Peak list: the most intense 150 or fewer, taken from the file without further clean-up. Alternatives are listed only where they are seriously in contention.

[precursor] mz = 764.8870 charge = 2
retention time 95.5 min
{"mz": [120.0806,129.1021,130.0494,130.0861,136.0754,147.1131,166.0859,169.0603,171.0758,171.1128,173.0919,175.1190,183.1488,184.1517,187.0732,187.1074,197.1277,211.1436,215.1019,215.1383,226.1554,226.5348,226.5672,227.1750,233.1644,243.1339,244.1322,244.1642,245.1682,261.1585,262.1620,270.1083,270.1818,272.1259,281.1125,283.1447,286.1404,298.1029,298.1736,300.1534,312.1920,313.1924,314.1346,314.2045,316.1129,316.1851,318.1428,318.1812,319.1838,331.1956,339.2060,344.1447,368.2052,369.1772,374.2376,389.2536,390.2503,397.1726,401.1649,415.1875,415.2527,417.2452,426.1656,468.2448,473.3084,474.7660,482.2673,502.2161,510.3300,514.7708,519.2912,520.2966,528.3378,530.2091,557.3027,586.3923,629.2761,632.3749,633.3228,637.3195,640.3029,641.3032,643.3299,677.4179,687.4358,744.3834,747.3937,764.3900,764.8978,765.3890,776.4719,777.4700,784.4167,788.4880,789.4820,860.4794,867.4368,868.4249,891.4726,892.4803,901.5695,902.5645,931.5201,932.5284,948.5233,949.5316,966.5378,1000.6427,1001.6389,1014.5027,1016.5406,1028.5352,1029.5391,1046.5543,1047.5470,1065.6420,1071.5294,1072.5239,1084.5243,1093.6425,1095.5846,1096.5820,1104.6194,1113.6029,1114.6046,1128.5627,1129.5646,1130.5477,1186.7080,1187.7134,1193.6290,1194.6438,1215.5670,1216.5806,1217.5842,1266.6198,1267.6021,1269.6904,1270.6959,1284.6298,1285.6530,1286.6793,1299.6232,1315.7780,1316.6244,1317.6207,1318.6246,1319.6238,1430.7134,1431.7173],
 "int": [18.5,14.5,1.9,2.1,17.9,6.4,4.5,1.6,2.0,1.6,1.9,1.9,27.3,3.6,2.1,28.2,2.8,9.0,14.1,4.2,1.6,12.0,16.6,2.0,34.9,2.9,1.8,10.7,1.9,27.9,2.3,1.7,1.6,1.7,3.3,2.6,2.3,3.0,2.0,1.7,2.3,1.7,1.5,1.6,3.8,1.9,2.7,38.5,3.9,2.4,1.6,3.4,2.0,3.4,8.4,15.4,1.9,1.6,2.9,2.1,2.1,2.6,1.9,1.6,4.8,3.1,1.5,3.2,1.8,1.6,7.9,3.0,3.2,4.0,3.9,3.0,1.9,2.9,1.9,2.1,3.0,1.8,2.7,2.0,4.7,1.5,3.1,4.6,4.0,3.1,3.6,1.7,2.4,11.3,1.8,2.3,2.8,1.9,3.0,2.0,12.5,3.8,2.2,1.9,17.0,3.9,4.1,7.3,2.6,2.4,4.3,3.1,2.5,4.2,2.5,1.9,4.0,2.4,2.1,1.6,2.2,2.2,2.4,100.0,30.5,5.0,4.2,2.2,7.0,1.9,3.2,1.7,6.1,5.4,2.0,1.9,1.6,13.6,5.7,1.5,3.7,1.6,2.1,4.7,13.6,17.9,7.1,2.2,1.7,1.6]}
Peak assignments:
147.1131: y1
519.2912: y5
632.3749: y6
747.3937: y7
860.4794: y8
931.5201: y9
1046.5543: y10
1193.6290: y11
173.0919: b2
129.1021: y1-H2O
130.0861: y1-NH3
1028.5352: y10-H2O
514.7708: y10-H2O(2+)
318.1428: b3-H2O
120.0806: immonium F
136.0754: immonium Y
520.2966: y5 isotope
932.5284: y9 isotope
1029.5391: y10-H2O isotope
Rank 1: ATYFDAIDLPGFAK
Probability: 90%
Calculated mass: 1527.7609 Da
Precursor error: -1.0 ppm
Protein: Ferritin (Ferpe_0764, H9UBI8)
Location: 27-40
Specificity: one end was not made by the enzyme

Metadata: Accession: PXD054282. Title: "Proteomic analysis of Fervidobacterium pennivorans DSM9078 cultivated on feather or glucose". Species sampled: Fervidobacterium pennivorans DSM 9078. Experimental condition: strain: DSM 9078; genome: CP003260. Peptides were generated by digestion with trypsin. Acquired on Orbitrap Exploris 480.